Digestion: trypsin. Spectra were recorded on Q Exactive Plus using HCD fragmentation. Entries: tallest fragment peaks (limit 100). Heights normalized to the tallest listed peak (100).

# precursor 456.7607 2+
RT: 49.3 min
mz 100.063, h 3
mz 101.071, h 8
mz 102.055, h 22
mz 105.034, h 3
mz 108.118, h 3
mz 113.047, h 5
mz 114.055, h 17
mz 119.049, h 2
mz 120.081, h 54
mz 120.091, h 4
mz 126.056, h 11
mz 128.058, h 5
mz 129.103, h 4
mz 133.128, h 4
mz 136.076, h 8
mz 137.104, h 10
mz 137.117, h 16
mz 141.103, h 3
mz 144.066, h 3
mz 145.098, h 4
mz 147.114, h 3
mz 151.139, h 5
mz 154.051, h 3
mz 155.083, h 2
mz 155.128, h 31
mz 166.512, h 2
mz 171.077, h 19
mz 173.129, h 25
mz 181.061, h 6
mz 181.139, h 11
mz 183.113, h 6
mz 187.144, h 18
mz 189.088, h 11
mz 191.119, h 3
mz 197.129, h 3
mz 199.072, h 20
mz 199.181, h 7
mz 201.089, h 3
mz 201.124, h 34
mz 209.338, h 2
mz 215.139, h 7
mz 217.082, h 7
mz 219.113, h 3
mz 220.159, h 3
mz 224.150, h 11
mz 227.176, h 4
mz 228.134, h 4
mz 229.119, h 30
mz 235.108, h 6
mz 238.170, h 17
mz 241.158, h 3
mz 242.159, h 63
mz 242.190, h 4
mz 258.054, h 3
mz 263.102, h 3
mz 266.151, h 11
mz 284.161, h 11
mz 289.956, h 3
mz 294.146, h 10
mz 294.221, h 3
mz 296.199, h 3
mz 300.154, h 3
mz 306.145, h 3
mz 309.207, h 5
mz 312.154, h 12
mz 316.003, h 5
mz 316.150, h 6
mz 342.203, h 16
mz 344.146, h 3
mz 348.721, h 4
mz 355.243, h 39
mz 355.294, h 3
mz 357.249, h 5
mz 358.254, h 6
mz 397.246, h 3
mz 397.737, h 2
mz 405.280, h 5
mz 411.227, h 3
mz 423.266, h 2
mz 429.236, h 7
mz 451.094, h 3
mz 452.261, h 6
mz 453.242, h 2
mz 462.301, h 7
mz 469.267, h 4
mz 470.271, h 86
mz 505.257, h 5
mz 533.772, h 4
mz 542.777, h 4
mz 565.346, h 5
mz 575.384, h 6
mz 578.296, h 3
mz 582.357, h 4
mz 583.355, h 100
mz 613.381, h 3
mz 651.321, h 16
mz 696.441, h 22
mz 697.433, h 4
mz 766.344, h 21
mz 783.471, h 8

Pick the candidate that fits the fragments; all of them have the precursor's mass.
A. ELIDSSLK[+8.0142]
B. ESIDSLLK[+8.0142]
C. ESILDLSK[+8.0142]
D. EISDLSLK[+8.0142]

It's C: ESILDLSK[+8.0142]. Match counts for b and y ions: 3 for A, 6 for B, 9 for C and 4 for D.

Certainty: very strong
Marked peaks: 102.055 a1; 137.117 y1-H2O; 155.128 y1; 173.129 SI-CO internal; 183.113 SI-H2O internal; 189.088 a2; 199.072 b2-H2O; 199.181 IL-CO internal; 201.124 SI internal; 217.082 b2; 224.150 y2-H2O; 227.176 IL internal; 229.119 LD internal; 242.159 y2; 312.154 b3-H2O; 316.150 DLS internal; 342.203 ILD internal; 348.721 y6++; 355.243 y3; 429.236 SILD internal; 452.261 y4-H2O; 453.242 y4-NH3; 470.271 y4; 565.346 y5-H2O; 583.355 y5; 696.441 y6; 783.471 y7